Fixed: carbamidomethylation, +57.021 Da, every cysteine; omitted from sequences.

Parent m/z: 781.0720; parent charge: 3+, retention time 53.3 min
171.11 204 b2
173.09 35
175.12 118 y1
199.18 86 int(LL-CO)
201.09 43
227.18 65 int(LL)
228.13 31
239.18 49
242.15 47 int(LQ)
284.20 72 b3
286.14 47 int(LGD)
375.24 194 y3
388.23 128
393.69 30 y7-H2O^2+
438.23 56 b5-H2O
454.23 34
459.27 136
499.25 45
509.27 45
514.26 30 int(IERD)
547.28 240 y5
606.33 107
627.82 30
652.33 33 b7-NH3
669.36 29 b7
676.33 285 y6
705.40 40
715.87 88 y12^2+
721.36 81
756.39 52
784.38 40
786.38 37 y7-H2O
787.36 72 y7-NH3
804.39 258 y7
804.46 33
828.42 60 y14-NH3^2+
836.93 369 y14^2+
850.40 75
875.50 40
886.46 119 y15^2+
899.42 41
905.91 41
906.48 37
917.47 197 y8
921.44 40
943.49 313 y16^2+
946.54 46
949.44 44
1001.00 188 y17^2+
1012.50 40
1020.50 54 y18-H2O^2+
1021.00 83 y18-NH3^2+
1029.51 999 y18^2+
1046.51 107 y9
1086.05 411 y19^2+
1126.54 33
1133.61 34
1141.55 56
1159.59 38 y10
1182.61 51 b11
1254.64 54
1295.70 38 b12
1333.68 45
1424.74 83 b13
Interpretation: GLLGDNVIERDLELQEGDSLR (prob. 0.99)
Elemental formula: C98H165N29O37
Monoisotopic mass: 2340.1921 Da
Error: +0.9 ppm
Bond coverage: 15 of 20
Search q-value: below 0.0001
Protein: Glutamate synthase [NADPH] large chain (gltB1, Q0K672)
Taxon: Cupriavidus necator
Observed mass: 2340.194 Da
Order not shown by the fragments: G1-L2, I8-E9, R10-D11, G17-D18, S19-L20

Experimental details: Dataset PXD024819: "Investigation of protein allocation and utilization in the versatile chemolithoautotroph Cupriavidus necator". Species sampled: Cupriavidus necator H16. The sample: strain: H16 (DSM 428); genome: GCA_000009285.2; material: whole cells; setting: chemostat steady state; medium: minimal medium, ammonium limitation (fructose carbon source); dilution rate: 0.25 per hour. Proteins were subjected to digestion with trypsin. Note that the data were acquired on Q Exactive HF with HCD fragmentation.